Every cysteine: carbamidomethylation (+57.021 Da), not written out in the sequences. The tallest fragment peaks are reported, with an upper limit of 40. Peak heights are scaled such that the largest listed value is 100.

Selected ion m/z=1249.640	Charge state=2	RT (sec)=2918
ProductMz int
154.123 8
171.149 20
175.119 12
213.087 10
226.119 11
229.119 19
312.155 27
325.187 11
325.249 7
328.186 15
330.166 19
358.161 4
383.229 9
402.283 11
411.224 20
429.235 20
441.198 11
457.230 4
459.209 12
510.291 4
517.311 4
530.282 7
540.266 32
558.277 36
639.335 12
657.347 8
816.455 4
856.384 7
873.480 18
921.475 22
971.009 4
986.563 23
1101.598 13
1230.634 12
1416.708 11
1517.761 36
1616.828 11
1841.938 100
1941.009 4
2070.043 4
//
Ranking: {"ETVVEVPQVTWEDIGGLEDVKR": 0.99}
Modified residues: none
Matched intensity: 87%
Cleavages seen: 15 of 21
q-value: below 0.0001
Source protein: Transitional endoplasmic reticulum ATPase (Vcp, Q01853)
Protein's organism: Mus musculus
Precursor neutral mass: 2497.265 Da
Assigned peaks:
y16: 1841.938
y13: 1517.761
b5: 558.277
b5-H2O: 540.266
b3-H2O: 312.155
y9: 986.563
y16^2+: 921.475
b4: 429.235
b4-H2O: 411.224
int. VE: 229.119
b3: 330.166
y8: 873.480
int. VVE: 328.186
y10: 1101.598
b6-H2O: 639.335
y11: 1230.634
y1: 175.119
y12: 1416.708
y14: 1616.828
y3: 402.283
int. VPQ: 325.187
int. PQ: 226.119
b2-H2O: 213.087
b6: 657.347
a5: 530.282
y17: 1941.009
y17^2+: 971.009
int. EDI: 358.161
int. LEDV: 457.230
y18: 2070.043
y4: 517.311
y7: 816.455

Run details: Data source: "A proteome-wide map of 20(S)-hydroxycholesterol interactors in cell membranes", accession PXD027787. This sample is of Mus musculus origin. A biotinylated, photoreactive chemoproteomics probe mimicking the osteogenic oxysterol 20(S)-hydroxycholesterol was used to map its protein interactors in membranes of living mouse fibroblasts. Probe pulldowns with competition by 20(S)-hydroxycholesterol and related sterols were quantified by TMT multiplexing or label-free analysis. Experimental condition: strain: NIH3T3; material: cell lysate; extract: biotinylated 20(S)-hydroxycholesterol probe pulldown. Protein digestion was performed with trypsin. Note that fragmentation was by HCD.